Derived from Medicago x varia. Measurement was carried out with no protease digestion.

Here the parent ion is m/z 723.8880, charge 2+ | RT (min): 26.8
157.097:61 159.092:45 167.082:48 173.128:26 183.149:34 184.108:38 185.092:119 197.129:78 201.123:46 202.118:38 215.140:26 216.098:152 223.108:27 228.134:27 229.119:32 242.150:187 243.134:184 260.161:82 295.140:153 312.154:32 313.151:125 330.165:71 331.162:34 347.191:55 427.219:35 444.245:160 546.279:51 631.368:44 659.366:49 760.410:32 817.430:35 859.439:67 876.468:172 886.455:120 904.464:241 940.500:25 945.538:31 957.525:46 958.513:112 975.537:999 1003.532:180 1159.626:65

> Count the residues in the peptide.
A total of 13 residues.

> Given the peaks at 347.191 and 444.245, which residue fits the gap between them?
The peaks are 97.054 apart, matching proline (P) with residue mass 97.053.

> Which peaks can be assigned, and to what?
y2 260.161; y3 347.191; y4 444.245; b4 546.279; b5 659.366; b6 760.410; b7 817.430; b8 904.464; b9 1003.532; y2-H2O 242.150; y2-NH3 243.134; y3-NH3 330.165; y4-NH3 427.219; b8-H2O 886.455; a5 631.368; a8 876.468; a9 975.537; PSQ-H2O internal 295.140; PSQ internal 313.151

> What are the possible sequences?
RFNQLTGSVPSQL
How sure: 0.99